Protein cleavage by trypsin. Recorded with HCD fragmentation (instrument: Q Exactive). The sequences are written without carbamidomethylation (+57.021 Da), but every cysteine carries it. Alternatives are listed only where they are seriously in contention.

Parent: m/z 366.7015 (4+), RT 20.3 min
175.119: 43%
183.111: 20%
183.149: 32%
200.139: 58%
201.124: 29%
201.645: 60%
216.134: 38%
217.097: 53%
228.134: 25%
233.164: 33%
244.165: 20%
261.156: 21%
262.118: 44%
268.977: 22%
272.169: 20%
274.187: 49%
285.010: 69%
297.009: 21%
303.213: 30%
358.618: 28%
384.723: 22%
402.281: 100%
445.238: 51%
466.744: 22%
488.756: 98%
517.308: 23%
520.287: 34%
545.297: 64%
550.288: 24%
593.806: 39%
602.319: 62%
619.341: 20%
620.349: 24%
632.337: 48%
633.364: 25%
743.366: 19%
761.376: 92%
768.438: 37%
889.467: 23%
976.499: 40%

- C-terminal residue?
  Lysine, written K.

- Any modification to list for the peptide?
  No, there is none to report.

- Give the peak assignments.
  183.11 (internal LS-H2O) | 200.14 (internal NL-CO) | 201.12 (internal LS) | 201.65 (y3++) | 216.13 (internal SK) | 228.13 (internal NL) | 233.16 (a2) | 261.16 (b2) | 262.12 (internal FN) | 303.21 (y2) | 402.28 (y3) | 445.24 (y7++) | 488.76 (y8++) | 517.31 (y4) | 545.30 (y9++) | 593.81 (y10-NH3++) | 602.32 (y10++) | 632.34 (y5) | 743.37 (y6-H2O) | 761.38 (y6) | 889.47 (y7) | 976.50 (y8)

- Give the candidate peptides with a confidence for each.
  * LFNLSKEDDVRK [near certain, 99%]

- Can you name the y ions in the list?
  y2, y3, y4, y5, y6, y7, y8, y9 and y10.

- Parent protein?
  40S ribosomal protein S6 (LOC104230894, A0A1U7WQ94, Nicotiana sylvestris), residues 146 to 157 (not unique: other genes encoding it, 5).

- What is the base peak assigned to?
  That peak, m/z 402.281, is y3: the last 3 residues (VRK), charge 1+.

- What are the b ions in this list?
  b2.